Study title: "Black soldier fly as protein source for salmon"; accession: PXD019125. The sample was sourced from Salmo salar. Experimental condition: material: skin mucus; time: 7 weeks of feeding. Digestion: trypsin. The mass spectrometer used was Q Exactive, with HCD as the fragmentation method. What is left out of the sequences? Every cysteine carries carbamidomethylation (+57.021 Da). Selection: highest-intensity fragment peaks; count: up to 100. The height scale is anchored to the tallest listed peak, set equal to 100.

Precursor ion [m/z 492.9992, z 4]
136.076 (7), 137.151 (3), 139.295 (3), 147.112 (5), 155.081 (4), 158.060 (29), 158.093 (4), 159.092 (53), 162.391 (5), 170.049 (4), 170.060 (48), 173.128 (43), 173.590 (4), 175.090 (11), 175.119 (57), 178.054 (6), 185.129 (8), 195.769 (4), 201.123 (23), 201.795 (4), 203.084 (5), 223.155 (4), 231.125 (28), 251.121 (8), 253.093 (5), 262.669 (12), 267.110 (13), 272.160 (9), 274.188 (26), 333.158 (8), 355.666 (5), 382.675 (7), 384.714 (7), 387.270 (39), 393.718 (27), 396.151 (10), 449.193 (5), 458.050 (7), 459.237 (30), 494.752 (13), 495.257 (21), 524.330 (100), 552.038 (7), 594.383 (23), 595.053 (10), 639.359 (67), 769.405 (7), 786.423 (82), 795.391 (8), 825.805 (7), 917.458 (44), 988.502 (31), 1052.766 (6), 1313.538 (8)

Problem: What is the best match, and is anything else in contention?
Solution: WKHEEASLAMFDHLVR
Reliability: 0.99

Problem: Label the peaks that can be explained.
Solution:
- 524.330: y4
- 786.423: y6
- 639.359: y5
- 175.119: y1
- 159.092: W immonium
- 917.458: y7
- 173.128: internal SL-28
- 387.270: y3
- 988.502: y8
- 459.237: y7^2
- 393.718: y6^2
- 274.188: y2
- 201.123: internal SL
- 494.752: y8^2
- 267.110: internal HE
- 262.669: y4^2
- 175.090: internal AM-28
- 396.151: internal HEE
- 272.160: internal ASL
- 185.129: internal LA
- 384.714: y6-18^2
- 769.405: y6-17
- 382.675: b6-17^2
- 253.093: internal DH
- 355.666: b5^2
- 203.084: internal AM
- 158.093: b2^2

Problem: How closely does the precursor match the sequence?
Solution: A theoretical m/z of 492.9992 puts the error at 0.0 ppm.

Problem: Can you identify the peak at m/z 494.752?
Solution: The ion at m/z 494.752 is y8^2, corresponding to the last 8 residues (AMFDHLVR), charge 2+.

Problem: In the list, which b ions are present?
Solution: b2 and b5.

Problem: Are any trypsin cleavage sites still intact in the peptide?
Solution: 1, after K2.